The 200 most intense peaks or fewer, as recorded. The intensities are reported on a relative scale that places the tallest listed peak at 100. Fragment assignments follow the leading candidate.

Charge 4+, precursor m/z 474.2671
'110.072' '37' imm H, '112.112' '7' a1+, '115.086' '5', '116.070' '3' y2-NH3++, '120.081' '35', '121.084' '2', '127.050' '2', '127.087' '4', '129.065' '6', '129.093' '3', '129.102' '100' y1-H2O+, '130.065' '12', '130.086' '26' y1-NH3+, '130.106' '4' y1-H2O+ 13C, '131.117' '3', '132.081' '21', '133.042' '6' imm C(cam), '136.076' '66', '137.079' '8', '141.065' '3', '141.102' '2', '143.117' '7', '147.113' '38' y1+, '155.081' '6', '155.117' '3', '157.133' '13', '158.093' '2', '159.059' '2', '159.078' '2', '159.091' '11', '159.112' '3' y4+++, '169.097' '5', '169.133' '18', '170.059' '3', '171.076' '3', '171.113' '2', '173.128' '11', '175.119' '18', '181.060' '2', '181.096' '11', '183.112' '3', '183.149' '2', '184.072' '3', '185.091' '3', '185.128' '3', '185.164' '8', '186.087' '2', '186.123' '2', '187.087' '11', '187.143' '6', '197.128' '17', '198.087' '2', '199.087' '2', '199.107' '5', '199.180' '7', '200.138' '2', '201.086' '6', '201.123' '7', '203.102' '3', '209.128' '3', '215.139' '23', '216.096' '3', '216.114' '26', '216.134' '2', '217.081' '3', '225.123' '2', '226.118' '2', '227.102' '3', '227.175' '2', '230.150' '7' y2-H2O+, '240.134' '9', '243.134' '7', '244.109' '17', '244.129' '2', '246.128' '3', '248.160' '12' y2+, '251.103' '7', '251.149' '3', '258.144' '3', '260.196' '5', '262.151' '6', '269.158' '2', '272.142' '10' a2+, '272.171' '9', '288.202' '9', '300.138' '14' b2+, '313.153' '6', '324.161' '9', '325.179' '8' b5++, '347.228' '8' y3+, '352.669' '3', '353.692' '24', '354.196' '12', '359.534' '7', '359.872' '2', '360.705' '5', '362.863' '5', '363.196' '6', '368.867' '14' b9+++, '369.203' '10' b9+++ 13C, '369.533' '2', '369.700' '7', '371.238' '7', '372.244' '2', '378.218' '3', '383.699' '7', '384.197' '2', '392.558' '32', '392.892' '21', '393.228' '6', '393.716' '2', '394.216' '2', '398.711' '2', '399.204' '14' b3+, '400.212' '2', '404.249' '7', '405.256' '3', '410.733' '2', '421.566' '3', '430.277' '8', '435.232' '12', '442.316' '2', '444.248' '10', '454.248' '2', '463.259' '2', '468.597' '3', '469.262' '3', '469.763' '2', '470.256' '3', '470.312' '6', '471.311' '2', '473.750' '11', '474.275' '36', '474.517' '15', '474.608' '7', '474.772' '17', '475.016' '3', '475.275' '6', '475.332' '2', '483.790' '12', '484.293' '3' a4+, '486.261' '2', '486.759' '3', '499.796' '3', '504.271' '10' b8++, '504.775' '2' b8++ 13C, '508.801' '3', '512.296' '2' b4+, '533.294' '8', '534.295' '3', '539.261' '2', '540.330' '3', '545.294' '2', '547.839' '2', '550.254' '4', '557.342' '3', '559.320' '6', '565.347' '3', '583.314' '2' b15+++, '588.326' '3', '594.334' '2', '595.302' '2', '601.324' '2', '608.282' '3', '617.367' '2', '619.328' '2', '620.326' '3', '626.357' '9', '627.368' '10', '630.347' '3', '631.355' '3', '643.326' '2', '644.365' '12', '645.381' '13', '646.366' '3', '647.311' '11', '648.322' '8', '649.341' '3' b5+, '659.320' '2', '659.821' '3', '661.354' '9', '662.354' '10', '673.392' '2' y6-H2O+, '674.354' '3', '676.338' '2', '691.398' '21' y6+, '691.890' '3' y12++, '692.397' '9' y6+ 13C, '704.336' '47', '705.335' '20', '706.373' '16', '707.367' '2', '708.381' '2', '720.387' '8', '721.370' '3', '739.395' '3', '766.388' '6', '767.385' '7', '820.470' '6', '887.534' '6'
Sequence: [+26.0157]-LC[+57.0215]VLHEKTPVSEKVTK (90%)
Calculated mass: 1893.0394 Da; Matched intensity: 24%; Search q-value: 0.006; Source protein: Albumin (ALB, P02769); Position in protein: 483-498; Organism: Bos taurus; Order not shown by the fragments: L1-C2, E6-T8, S11-E12

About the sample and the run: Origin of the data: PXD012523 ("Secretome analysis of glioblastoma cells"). Source species: Homo sapiens. Recorded for this sample: strain: LN308 glioblastoma cell line; material: conditioned medium (secretome); medium: serum-free DMEM; extract: ethanol-precipitated proteins, tryptic digest. The peptides come from proteins digested with trypsin. The peptide ions were fragmented by HCD; the mass spectrometer was Q Exactive.